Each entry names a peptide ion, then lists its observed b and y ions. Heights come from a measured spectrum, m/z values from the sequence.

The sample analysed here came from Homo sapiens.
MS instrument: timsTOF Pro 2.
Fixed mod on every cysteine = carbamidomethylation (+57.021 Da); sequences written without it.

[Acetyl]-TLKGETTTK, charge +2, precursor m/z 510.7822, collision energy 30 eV
248.160	0.22 y2
349.208	0.28 y3
442.266	0.10 b4
450.256	0.35 y4
571.309	0.27 b5
579.298	0.14 y5
636.320	1.00 y6
672.356	0.20 b6
764.415	0.87 y7
773.404	0.38 b7
877.499	0.33 y8

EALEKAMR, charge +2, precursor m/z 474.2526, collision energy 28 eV
314.171	0.58 b3
377.197	0.83 y3
443.214	0.68 b4
505.292	0.72 y4
634.334	1.00 y5
747.418	0.53 y6
818.455	0.54 y7

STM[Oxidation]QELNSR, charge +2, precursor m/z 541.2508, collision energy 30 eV
262.151	0.12 y2
336.122	0.06 b3
376.194	0.29 y3
464.181	0.17 b4
489.278	0.44 y4
593.224	0.15 b5
618.321	0.59 y5
746.379	1.00 y6
893.415	0.18 y7
907.383	0.06 b8
994.462	0.06 y8

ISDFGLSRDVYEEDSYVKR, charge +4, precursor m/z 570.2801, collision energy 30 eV
402.282	0.38 y3
448.727	0.49 y7(2+)
513.249	0.66 y8(2+)
565.346	0.39 y4
594.780	1.00 y9(2+)
627.312	0.63 b11(2+)
644.314	0.08 y10(2+)
652.378	0.67 y5
720.356	0.54 b7
767.405	0.83 y6
823.394	0.33 y13(2+)
879.936	0.61 y14(2+)
896.447	0.47 y7
908.447	0.52 y15(2+)
981.981	0.69 y16(2+)
1025.490	0.40 y8
1039.495	0.94 y17(2+)
1188.553	0.26 y9
1287.622	0.27 y10
1402.649	0.29 y11

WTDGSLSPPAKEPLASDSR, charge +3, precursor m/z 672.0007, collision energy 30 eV
262.151	0.30 y2
288.134	0.24 b2
373.196	0.41 y7(2+)
403.161	0.12 b3
460.183	0.16 b4
464.210	0.16 y4
501.764	0.24 y9(2+)
535.247	0.19 y5
547.215	0.17 b5
585.809	0.17 y11(2+)
634.336	1.00 y12(2+)
635.309	0.23 b12(2+)
648.331	0.15 y6
660.299	0.19 b6
677.852	0.35 y13(2+)
734.394	0.22 y14(2+)
745.384	0.46 y7
747.331	0.22 b7
777.910	0.36 y15(2+)
806.420	0.20 y16(2+)
844.384	0.24 b8
863.934	0.64 y17(2+)
874.427	0.12 y8
914.458	0.21 y18(2+)
920.442	0.13 b18(2+)
1002.521	0.03 y9
1012.473	0.10 b10
1170.611	0.03 y11
1267.664	0.15 y12
1269.611	0.15 b12
1354.696	0.09 y13

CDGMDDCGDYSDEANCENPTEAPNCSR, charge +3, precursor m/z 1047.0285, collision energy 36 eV
262.151	0.44 y2
317.142	0.19 y5(2+)
417.182	0.26 y7(2+)
464.127	0.22 b4
516.232	0.58 y9(2+)
536.225	0.25 y4
573.254	0.37 y10(2+)
579.154	0.09 b5
633.277	1.00 y5
637.775	0.03 y11(2+)
694.181	0.20 b6
704.314	0.33 y6
717.790	0.26 y12(2+)
774.812	0.18 y13(2+)
810.331	0.15 y14(2+)
833.357	0.22 y7
854.211	0.08 b7
874.852	0.09 y15(2+)
911.233	0.20 b8
932.365	0.14 y16(2+)
934.405	0.03 y8
975.881	0.17 y17(2+)
1026.260	0.23 b9
1031.458	0.25 y9
1057.413	0.18 y18(2+)
1145.500	0.21 y10
1189.323	0.18 b10
1274.543	0.06 y11
1276.355	0.14 b11
1391.382	0.17 b12
1520.425	0.07 b13
1548.617	0.08 y13
1591.462	0.20 b14

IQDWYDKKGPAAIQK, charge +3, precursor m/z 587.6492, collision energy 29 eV
242.150	0.39 b2
275.171	0.66 y2
342.706	0.45 y7(2+)
357.177	0.50 b3
470.801	0.71 y9(2+)
528.314	0.68 y10(2+)
530.330	0.56 y5
609.846	0.65 y11(2+)
627.382	0.55 y6
684.404	0.96 y7
702.885	0.64 y12(2+)
760.399	1.00 y13(2+)
812.499	0.22 y8
824.428	0.45 y14(2+)
940.594	0.33 y9
1055.621	0.45 y10
1077.536	0.47 b8
1218.684	0.27 y11

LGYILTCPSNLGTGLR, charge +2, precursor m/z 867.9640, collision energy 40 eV
334.176	0.69 b3
446.272	0.26 y4
447.260	0.71 b4
503.294	0.73 y5
560.344	0.41 b5
616.378	0.26 y6
661.392	0.37 b6
730.421	0.19 y7
817.453	0.29 y8
821.423	0.32 b7
914.505	1.00 y9
1005.507	0.33 b9
1074.536	0.96 y10
1175.584	0.69 y11
1232.634	0.18 b11
1288.668	0.30 y12
1289.656	0.26 b12
1390.703	0.42 b13
1401.752	0.23 y13

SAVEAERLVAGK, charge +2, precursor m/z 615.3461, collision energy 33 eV
275.171	0.53 y3
374.240	0.29 y4
387.187	0.26 b4
587.267	0.19 b6
643.425	0.32 y6
743.368	0.34 b7
772.468	0.23 y7
843.505	0.76 y8
856.452	0.18 b8
955.521	0.52 b9
972.547	1.00 y9
1026.558	0.58 b10
1071.616	0.35 y10
1083.579	0.17 b11
1142.653	0.10 y11

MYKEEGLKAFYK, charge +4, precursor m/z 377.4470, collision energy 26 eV
310.176	1.00 y2
426.202	0.26 b7(2+)
457.245	0.66 y3
525.768	0.42 b9(2+)
528.282	0.35 y4
606.835	0.33 y10(2+)
656.377	0.32 y5
769.461	0.08 y6
826.482	0.23 y7
955.525	0.35 y8
1084.567	0.11 y9

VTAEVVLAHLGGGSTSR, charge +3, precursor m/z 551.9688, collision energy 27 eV
363.199	0.51 y3
436.223	1.00 y9(2+)
528.283	0.90 y11(2+)
577.817	0.20 y12(2+)
621.295	0.42 y7
691.873	0.75 y14(2+)
727.392	0.82 y15(2+)
734.379	0.39 y8
777.915	0.58 y16(2+)
871.438	0.56 y9
942.475	0.42 y10
1154.628	0.38 y12

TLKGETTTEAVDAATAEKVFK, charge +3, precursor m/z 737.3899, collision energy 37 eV
215.139	0.03 b2
294.181	0.16 y2
315.676	0.11 b6(2+)
343.234	0.07 b3
361.216	0.10 y6(2+)
366.200	0.10 b7(2+)
393.250	0.10 y3
400.255	0.19 b4
411.740	0.29 y7(2+)
416.724	0.13 b8(2+)
447.258	0.27 y8(2+)
481.245	0.47 b9(2+)
482.777	0.23 y9(2+)
516.764	0.36 b10(2+)
521.345	0.36 y4
529.298	0.51 b5
540.290	0.17 y10(2+)
566.298	0.17 b11(2+)
589.824	0.17 y11(2+)
623.812	0.36 b12(2+)
625.343	0.22 y12(2+)
630.346	0.28 b6
650.387	0.48 y5
659.330	0.15 b13(2+)
689.864	0.10 y13(2+)
694.849	0.06 b14(2+)
721.424	0.69 y6
731.393	0.33 b7
740.388	0.08 y14(2+)
745.373	0.03 b15(2+)
780.891	0.05 b16(2+)
790.912	0.07 y15(2+)
822.472	0.92 y7
832.441	0.34 b8
841.436	0.14 y16(2+)
845.413	0.03 b17(2+)
893.509	0.92 y8
905.957	0.07 y17(2+)
909.460	0.04 b18(2+)
934.468	0.40 y18(2+)
958.994	0.14 b19(2+)
961.484	0.72 b9
964.546	0.61 y9
998.515	0.43 y19(2+)
1032.521	0.72 b10
1032.528	0.73 b20(2+)
1055.057	0.01 y20(2+)
1079.573	1.00 y10
1131.589	0.09 b11
1178.642	0.25 y11
1246.616	0.07 b12
1249.679	0.12 y12
1317.653	0.03 b13
1378.721	0.03 y13
1388.690	0.02 b14
1479.769	0.02 y14
1489.738	0.01 b15
1560.775	0.03 b16
1580.817	0.02 y15
1681.864	0.01 y16
1689.818	0.02 b17

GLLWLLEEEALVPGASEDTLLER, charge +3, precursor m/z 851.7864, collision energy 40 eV
417.246	0.39 y3
470.276	0.22 b4
583.360	0.04 b5
594.299	1.00 y11(2+)
631.377	0.22 y5
643.833	0.63 y12(2+)
696.444	0.12 b6
746.404	0.30 y6
825.487	0.13 b7
875.447	0.27 y7
954.529	0.43 b8
962.479	0.19 y8
1033.516	0.05 y9
1042.542	0.27 y19(2+)
1083.572	0.25 b9
1090.537	0.29 y10
1154.609	0.30 b10
1187.590	0.23 y11
1267.693	0.11 b11